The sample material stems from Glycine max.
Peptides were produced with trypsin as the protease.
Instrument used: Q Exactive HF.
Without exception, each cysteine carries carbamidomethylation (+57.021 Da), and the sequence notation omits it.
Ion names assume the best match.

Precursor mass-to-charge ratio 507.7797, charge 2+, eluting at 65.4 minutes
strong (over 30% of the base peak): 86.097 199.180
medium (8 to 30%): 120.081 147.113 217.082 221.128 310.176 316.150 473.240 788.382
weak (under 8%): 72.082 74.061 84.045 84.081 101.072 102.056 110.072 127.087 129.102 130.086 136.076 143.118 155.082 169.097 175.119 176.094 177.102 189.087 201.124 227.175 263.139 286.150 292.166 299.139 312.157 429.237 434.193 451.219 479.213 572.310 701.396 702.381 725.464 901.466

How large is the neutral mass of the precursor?
The calculation (m/z − 1.00728) × 2 returns 1013.545 Da.

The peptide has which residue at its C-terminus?
K (lysine).

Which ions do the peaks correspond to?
{"72.082": "V immonium", "84.045": "E-H2O immonium", "84.081": "K-NH3 immonium", "86.097": "L/I immonium", "102.056": "E immonium", "129.102": "y1-H2O+", "130.086": "y1-NH3+", "136.076": "Y immonium", "147.113": "y1+", "189.087": "internal SE-CO", "199.180": "a2+", "201.124": "internal IS", "217.082": "internal SE", "227.175": "b2+", "263.139": "internal VY", "292.166": "y2-H2O+", "310.176": "y2+", "316.150": "internal SEV", "429.237": "internal ISEV", "473.240": "y3+", "479.213": "internal SEVY", "572.310": "y4+", "788.382": "y6+", "901.466": "y7+"}

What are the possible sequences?
* IISEVYYK [confident, 99%]

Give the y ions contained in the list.
y1, y2, y3, y4, y6 and y7.

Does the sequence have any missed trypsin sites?
Zero.